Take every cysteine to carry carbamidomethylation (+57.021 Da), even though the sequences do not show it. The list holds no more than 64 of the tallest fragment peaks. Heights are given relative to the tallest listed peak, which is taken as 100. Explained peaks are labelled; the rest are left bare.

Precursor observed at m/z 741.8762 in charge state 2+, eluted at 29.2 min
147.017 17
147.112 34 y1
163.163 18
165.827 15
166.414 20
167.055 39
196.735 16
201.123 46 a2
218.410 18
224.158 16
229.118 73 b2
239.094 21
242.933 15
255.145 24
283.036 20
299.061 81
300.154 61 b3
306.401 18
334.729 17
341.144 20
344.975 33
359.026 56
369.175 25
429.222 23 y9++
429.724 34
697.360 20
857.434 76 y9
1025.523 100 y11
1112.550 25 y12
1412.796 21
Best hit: VEAASPAPVEGDAAAK [90%]
Matched intensity: 44%; Bonds covered: 6 of 15; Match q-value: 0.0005; Source protein: Myristoylated alanine-rich C-kinase substrate (marcksa, A0A671UES0); Neutral mass: 1481.738 Da

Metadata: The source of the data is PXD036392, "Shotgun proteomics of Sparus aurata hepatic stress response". Sample origin: Sparus aurata. Sample details: material: liver; trial: overcrowding; time: 54 days. The proteins had been digested by trypsin. Spectra were acquired on Q Exactive.